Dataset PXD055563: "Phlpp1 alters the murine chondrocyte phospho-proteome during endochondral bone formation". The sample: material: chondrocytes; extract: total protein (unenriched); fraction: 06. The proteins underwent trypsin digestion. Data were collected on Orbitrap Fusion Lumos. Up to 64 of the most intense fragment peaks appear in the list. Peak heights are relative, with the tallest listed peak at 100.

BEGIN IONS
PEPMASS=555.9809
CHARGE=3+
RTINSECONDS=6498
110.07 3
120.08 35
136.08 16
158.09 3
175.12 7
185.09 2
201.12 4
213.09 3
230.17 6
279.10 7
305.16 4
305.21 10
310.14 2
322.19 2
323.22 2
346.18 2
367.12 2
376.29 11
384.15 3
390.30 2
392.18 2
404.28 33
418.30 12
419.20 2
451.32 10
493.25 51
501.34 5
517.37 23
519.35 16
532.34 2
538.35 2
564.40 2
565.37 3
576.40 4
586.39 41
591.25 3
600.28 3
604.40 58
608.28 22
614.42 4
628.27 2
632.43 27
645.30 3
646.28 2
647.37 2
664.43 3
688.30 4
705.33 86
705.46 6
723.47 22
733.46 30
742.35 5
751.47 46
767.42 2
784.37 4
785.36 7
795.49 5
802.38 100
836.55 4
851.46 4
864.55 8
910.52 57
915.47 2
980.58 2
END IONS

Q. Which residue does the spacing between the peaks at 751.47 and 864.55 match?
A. The match is leucine or isoleucine (L/I): gap 113.08, residue mass 113.08.

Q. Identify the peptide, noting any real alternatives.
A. [+304.2071]-VLSFIPPDGNFR (confidence 0.99)

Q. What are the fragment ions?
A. y7 (802.38) | y6 (705.33) | b3 (604.40) | y4 (493.25) | b4 (751.47) | b3-18 (586.39) | imm F (120.08) | b1 (404.28) | b4-18 (733.46) | b2 (517.37) | y5 (608.28) | a4 (723.47) | a1 (376.29) | cleaved tag (305.21) | b5 (864.55) | y1 (175.12) | y7-17 (785.36) | y6-17 (688.30) | a3 (576.40) | y2-17 (305.16) | a5 (836.55) | int. LS (201.12) | y7-18 (784.37) | int. PDGN (384.15) | int. PD (213.09) | y5-17 (591.25) | y1-17 (158.09) | y2 (322.19) | int. PPDGNF (628.27) | int. PPD (310.14) | y8 (915.47) | y3-17 (419.20) | int. PD-28 (185.09)

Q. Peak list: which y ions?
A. y1, y2, y4, y5, y6, y7 and y8.

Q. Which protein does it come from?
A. AP-3 complex subunit mu-1 (Ap3m1, Q9JKC8), residues 247 to 258.

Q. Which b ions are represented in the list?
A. b1, b2, b3, b4 and b5.